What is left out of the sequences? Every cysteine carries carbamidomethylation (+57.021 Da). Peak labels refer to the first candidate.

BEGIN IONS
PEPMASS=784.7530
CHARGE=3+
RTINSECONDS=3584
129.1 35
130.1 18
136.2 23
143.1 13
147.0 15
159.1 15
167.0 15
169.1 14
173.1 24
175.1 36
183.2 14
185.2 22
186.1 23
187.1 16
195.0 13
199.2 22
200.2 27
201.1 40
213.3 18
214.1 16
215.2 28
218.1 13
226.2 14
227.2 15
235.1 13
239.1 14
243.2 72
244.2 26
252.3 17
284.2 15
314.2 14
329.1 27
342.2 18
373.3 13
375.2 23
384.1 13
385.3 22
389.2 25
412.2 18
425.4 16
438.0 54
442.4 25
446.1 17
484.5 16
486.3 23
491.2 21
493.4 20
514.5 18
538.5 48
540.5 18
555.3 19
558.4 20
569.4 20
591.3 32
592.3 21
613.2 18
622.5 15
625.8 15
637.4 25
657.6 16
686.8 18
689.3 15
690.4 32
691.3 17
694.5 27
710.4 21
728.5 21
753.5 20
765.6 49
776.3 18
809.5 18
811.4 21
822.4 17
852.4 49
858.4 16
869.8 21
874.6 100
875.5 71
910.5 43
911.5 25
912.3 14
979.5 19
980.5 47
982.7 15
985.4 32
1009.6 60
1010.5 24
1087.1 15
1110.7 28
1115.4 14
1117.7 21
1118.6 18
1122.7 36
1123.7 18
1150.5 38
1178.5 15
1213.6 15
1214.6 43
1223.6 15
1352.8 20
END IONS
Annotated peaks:
mz,ion
147.0,y1+ +K
591.3,y5+
690.4,y6+ +V
874.6,y8+ +PS
438.0,y8++
201.1,b2+ +VT
811.4,b7+
910.5,b8+ +V
1009.6,b9+ +V
1122.7,b10+ +L
982.7,b18++
129.1,y1-H2O+
486.3,y4-H2O+
1213.6,y11-NH3+
389.2,y3+ or y7++
136.2,immonium Y
691.3,y6+ iso1
875.5,y8+ iso1
911.5,b8+ iso1
1010.5,b9+ iso1
1123.7,b10+ iso1
Leading candidate: VTGFYKDVVLLDQPSVSDNKK, secure
PTMs: none
Elemental formula: C106H170N26O34
Theoretical neutral mass: 2351.2373 Da
Bond coverage: 10 of 20
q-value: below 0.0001
From protein: Elongation factor Ts (tsf, A0QVB9)
Protein's organism: Mycolicibacterium smegmatis
Neutral mass: 2351.237 Da
Order taken from the database: V1-T2, G3-D7, L11-Q13, P14-S15, S17-D18, N19-K20

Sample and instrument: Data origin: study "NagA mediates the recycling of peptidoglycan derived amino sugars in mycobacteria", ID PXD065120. Source species: Mycolicibacterium smegmatis. Experimental condition: material: whole cells; medium: Middlebrook 7H9; time: mid-exponential phase (OD600 0.8); genotype: wild type. The proteins were cleaved with trypsin. The mass spectrometer used for acquisition was Orbitrap Fusion. The fragment scans are low resolution (about ±0.5 m/z).